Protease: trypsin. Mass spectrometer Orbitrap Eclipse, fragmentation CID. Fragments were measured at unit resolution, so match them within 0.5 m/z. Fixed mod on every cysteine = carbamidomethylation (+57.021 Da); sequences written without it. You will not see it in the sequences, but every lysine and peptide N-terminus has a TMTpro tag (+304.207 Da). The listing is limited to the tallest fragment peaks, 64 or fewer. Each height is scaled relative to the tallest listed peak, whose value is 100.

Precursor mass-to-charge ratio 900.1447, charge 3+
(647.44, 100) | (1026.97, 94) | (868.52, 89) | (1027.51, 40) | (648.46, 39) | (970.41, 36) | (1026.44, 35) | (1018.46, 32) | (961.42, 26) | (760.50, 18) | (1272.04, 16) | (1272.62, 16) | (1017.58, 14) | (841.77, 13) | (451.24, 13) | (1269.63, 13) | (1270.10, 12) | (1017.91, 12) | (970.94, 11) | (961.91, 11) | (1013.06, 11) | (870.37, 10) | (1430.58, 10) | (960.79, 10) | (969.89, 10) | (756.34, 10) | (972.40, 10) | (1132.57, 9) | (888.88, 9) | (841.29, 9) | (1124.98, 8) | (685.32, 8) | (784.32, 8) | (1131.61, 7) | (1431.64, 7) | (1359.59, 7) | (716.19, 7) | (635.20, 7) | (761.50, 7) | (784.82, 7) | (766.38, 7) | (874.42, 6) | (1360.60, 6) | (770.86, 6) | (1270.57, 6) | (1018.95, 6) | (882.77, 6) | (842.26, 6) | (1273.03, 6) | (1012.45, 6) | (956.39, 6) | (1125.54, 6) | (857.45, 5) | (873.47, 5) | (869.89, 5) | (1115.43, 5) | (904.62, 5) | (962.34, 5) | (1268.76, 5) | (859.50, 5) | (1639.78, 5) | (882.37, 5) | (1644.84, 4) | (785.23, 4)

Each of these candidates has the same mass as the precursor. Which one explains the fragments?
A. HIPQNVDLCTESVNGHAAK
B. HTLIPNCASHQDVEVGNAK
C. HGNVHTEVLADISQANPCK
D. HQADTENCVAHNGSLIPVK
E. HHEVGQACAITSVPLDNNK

HQADTENCVAHNGSLIPVK, option D. Count the b and y ions that match: 3 for A, 3 for B, 3 for C, 21 for D and 3 for E.

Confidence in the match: 99%
Peak identities:
647.44,y3
1026.97,b16++
648.46,y3 isotope
970.41,b15++
961.42,b15-NH3++ or b15-H2O++
760.50,y4
1017.58,y7
841.77,b12++
451.24,y1
870.37,b13++
1430.58,b10
960.79,y6
756.34,b4
972.40,y15++
784.32,b11++
1131.61,y8
1431.64,b10 isotope
1359.59,b9
635.20,y9++
761.50,y4 isotope
1360.60,b9 isotope
857.45,b5
873.47,y5
1268.76,y9